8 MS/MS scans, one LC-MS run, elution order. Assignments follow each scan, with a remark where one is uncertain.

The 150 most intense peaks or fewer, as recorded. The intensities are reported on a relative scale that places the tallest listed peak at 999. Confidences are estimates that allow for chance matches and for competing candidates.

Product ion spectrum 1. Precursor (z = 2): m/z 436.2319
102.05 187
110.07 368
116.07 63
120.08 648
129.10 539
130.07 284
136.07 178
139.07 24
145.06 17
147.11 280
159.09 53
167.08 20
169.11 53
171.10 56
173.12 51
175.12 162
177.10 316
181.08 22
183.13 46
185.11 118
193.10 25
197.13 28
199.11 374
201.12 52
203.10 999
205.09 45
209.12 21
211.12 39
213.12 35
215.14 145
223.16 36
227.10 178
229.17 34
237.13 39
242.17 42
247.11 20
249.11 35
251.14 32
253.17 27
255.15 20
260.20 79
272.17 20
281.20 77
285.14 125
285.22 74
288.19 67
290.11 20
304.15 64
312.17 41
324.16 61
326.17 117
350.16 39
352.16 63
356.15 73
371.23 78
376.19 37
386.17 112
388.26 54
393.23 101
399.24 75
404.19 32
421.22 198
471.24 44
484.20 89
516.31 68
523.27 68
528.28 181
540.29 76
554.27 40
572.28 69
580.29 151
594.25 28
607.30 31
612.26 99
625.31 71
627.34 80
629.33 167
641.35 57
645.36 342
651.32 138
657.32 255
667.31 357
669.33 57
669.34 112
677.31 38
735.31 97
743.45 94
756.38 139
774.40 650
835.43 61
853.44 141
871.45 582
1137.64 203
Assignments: 147.11 -> y1 +K, 260.20 -> y2 +L, 388.26 -> y3 +Q, 645.36 -> y5 +EQ, 774.40 -> y6 +E, 227.10 -> b2 +PE, 356.15 -> b3 +E, 484.20 -> b4 +Q, 612.26 -> b5 +Q, 371.23 -> y3-NH3, 627.34 -> y5-H2O, 756.38 -> y6-H2O, 594.25 -> b5-H2O, 199.11 -> a2, 871.45 -> prec, 102.05 -> imm(E)
First choice: PEEQQLK
Confidence: 99%
Formula: C37H62N10O14
Monoisotopic mass: 870.4447 Da
Precursor mass error: +5.2 ppm
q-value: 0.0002
Specificity: one end was not made by the enzyme

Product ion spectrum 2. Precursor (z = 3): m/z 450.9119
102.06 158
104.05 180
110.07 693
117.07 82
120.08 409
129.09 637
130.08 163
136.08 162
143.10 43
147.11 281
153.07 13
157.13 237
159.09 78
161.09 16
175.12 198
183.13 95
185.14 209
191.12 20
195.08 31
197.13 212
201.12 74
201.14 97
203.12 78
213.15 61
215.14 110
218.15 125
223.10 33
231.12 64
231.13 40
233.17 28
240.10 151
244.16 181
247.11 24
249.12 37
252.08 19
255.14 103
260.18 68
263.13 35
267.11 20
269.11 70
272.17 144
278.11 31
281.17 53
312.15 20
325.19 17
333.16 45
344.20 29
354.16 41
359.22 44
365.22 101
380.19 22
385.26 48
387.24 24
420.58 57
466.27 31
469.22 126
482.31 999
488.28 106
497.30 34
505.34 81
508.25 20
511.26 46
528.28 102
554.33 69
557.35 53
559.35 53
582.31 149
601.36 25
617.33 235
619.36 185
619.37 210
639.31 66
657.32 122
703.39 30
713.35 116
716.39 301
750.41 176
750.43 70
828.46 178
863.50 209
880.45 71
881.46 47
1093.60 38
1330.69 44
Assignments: 175.12 -> y1 +R, 272.17 -> y2 +P, 385.26 -> y3 +L, 482.31 -> y4 +P, 619.37 -> y5 +H, 750.41 -> y6 +M, 863.50 -> y7 +I, 1093.60 -> y9 +MV, 255.14 -> y2-NH3, 469.22 -> b4-H2O, 582.31 -> b5-H2O, 713.35 -> b6-H2O, 104.05 -> imm(M), 110.07 -> imm(H)
First choice: QQMVIMHPLPR with an M+1 precursor
Confidence: 99%
Formula: C59H100N18O14S2
Monoisotopic mass: 1348.7108 Da
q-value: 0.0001

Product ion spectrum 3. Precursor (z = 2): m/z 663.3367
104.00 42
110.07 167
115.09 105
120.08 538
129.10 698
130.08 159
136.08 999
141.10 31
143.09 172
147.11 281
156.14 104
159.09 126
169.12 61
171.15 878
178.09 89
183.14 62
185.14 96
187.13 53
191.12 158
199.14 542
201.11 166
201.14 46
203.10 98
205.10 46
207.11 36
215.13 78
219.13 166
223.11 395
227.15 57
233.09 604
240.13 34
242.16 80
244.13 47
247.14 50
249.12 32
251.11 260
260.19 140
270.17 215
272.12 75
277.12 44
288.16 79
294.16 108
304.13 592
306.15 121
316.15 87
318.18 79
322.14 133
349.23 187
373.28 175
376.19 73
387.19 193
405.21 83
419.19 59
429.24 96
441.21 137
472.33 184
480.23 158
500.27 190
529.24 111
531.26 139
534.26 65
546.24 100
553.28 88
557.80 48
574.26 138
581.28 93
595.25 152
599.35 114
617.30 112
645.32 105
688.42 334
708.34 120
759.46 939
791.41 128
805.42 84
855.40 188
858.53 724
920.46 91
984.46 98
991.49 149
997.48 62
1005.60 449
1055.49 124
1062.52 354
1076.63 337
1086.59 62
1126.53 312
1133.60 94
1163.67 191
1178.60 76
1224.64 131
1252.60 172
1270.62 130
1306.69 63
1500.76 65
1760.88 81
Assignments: 147.11 -> y1 +K, 480.23 -> y3 +WM[Oxidation], 595.25 -> y4 +D, 708.34 -> y5 +I, 855.40 -> y6 +F, 984.46 -> y7 +E, 1055.49 -> y8 +A, 1126.53 -> y9 +A, 199.14 -> b2 +VV, 277.12 -> y2-NH3, 531.26 -> y4-CH4SO, 791.41 -> y6-CH4SO, 920.46 -> y7-CH4SO, 991.49 -> y8-CH4SO, 1062.52 -> y9-CH4SO, 120.08 -> imm(F)
First choice: VVAAEFIDWM[Oxidation]K with an M+1 precursor
Confidence: 85%
Alternatives: another sequence or form [15%]
Formula: C62H93N13O17S
Monoisotopic mass: 1323.6533 Da
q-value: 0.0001

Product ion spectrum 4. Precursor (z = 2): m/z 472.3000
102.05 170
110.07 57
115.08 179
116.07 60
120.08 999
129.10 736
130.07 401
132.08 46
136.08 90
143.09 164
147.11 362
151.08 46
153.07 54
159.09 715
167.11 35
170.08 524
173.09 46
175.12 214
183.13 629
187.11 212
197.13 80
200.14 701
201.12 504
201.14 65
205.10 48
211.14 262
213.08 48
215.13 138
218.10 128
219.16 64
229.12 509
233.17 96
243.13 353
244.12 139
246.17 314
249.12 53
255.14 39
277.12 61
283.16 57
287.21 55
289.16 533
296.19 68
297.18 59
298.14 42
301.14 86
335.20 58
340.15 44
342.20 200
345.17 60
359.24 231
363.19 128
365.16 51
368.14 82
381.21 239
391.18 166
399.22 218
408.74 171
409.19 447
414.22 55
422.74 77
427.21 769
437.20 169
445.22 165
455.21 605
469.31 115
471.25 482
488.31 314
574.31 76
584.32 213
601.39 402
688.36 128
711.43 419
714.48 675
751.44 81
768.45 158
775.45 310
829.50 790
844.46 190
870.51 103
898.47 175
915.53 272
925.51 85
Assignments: 147.11 -> y1 +K, 488.31 -> y4 +EIV, 601.39 -> y5 +L, 714.48 -> y6 +L, 829.50 -> y7 +D, 229.12 -> b2 +LD, 342.20 -> b3 +L, 584.32 -> b5 +LE, 201.12 -> a2, 102.05 -> imm(E)
First choice: LDLLEIVK with an M+1 precursor
Confidence: 50%
Alternatives: LDILELVK with an M+1 precursor [50%]

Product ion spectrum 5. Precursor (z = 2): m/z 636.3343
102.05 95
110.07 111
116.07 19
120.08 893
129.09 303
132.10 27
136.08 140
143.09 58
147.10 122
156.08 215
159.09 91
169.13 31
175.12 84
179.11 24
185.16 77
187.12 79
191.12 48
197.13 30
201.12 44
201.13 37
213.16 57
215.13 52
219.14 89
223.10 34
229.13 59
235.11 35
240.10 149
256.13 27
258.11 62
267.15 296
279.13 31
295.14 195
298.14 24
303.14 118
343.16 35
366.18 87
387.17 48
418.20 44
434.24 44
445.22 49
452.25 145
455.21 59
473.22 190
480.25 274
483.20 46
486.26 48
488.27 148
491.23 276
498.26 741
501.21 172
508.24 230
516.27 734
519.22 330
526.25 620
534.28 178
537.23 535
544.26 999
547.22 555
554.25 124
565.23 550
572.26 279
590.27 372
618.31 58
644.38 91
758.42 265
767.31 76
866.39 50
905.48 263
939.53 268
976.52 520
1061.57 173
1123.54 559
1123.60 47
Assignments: 175.12 -> y1 +R, 418.20 -> y3 +NE, 644.38 -> y5 +II, 758.42 -> y6 +N, 905.48 -> y7 +F, 976.52 -> y8 +A, 1123.60 -> y9 +F, 295.14 -> b2 +FF, 366.18 -> b3 +A, 480.25 -> y8-NH3(2+), 267.15 -> a2, 102.05 -> imm(E), 120.08 -> imm(F)
First choice: FFAFNIINER with an M+1 precursor
Confidence: 99%
Formula: C61H87N15O15
Monoisotopic mass: 1269.6506 Da
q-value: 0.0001

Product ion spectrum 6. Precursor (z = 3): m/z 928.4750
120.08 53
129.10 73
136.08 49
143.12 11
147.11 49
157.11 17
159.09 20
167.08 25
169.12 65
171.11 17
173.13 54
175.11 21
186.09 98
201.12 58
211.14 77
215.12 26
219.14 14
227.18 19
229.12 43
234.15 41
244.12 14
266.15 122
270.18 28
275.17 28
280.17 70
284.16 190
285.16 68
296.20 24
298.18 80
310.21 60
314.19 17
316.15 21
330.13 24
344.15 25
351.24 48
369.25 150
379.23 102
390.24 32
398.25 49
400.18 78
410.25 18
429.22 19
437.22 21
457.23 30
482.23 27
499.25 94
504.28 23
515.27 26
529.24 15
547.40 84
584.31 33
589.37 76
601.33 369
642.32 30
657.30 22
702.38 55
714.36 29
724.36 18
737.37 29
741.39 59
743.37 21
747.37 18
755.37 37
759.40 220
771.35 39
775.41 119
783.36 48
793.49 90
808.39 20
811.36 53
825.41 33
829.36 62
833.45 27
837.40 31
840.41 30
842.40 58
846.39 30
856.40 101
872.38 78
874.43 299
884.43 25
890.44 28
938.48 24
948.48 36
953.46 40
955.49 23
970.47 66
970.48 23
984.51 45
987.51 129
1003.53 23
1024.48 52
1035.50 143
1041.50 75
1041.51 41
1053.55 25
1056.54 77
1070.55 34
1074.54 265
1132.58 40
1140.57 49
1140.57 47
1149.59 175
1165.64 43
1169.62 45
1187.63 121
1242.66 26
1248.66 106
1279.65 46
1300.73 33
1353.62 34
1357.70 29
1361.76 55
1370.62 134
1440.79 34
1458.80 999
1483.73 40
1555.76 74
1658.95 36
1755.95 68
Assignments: 147.11 -> y1 +K, 234.15 -> y2 +S, 390.24 -> y3 +K[Formyl], 504.28 -> y4 +N, 601.33 -> y5 +P, 702.38 -> y6 +T, 759.40 -> y7 +G, 874.43 -> y8 +D, 987.51 -> y9 +L, 1074.54 -> y10 +S, 1187.63 -> y11 +L, 1300.73 -> y12 +L, 400.18 -> b4, 499.25 -> b5 +V, 842.40 -> b8 +TNQ, 970.47 -> b9 +Q, 1041.50 -> b10 +A, 1140.57 -> b11 +V, 1370.62 -> b13 +DD, 584.31 -> y5-NH3, 741.39 -> y7-H2O, 970.48 -> y9-NH3, 1056.54 -> y10-H2O, 1169.62 -> y11-H2O, 482.23 -> b5-NH3, 1024.48 -> b10-NH3, 316.15 -> DVT internal, 330.13 -> VDD internal, 344.15 -> DDL internal
First choice: ANVDVTNQQAVDDLLLSLDGTPNK[Formyl]SK
Confidence: 90%
Formula: C117H195N33O45
Monoisotopic mass: 2782.3985 Da
Precursor mass error: +1.7 ppm
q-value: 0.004

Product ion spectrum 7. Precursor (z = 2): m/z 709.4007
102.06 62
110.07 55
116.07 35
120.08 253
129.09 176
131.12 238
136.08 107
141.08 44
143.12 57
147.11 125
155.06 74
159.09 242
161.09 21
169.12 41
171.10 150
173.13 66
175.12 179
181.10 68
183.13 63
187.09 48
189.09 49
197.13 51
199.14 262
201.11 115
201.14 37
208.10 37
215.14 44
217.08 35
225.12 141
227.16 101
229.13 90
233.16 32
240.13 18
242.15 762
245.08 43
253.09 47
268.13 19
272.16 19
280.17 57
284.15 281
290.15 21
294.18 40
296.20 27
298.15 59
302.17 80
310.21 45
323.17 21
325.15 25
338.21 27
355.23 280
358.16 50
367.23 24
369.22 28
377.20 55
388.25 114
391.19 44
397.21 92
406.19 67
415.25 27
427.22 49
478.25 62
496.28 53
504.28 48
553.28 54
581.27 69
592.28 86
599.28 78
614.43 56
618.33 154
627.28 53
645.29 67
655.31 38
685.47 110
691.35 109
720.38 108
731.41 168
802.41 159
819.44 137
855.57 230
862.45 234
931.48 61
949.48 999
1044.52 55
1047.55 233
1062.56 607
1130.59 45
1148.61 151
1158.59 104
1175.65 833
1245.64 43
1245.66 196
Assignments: 175.12 -> y1 +R, 290.15 -> y2 +D, 391.19 -> y3 +T, 504.28 -> y4 +L, 618.33 -> y5 +N, 731.41 -> y6 +L, 862.45 -> y7 +M, 949.48 -> y8 +S, 1062.56 -> y9 +L, 1175.65 -> y10 +L, 242.15 -> b2 +LQ, 355.23 -> b3 +L, 931.48 -> y8-H2O, 225.12 -> b2-NH3, 338.21 -> b3-NH3, 189.09 -> TD-CO internal, 217.08 -> TD internal
First choice: LQLLSMLNLTDR with an M+1 precursor
Confidence: 99%
Formula: C61H109N17O19S
Monoisotopic mass: 1415.7806 Da
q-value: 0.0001

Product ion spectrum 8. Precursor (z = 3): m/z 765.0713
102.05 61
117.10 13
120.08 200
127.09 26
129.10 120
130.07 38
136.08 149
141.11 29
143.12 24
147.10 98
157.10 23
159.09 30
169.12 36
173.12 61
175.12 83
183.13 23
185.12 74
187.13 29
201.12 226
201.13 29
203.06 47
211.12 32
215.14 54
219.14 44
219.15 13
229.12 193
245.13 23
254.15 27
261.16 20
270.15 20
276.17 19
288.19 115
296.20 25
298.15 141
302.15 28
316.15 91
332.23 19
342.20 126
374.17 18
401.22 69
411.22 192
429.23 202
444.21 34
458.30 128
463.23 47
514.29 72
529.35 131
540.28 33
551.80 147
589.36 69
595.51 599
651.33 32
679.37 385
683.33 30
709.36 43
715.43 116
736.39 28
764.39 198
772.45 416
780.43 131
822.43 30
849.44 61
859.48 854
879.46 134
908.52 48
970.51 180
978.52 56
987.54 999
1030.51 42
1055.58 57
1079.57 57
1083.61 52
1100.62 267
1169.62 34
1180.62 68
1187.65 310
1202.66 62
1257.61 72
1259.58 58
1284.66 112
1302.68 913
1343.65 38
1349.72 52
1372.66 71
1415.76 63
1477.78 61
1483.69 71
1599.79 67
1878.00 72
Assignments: 780.43 -> y6, 908.52 -> y7 +K, 1055.58 -> y8 +F, 1202.66 -> y9 +F, 1349.72 -> y10 +F, 1477.78 -> y11 +Q, 1878.00 -> y15, 229.12 -> b2 +VE, 129.10 -> y1-H2O, 276.17 -> y2-H2O, 201.12 -> a2, 302.15 -> GPF internal, 374.17 -> PEF internal, 102.05 -> imm(E), 120.08 -> imm(F)
First choice: VEANGPFVQFFFKPEFLFK with an M+2 precursor
Confidence: 85%
Alternatives: VEAN[Deamidated]GPFVQFFFKPEFLFK with an M+1 precursor [5%]
Formula: C116H159N23O26
Monoisotopic mass: 2290.1827 Da
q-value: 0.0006

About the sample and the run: Enzymatic digestion was performed using trypsin.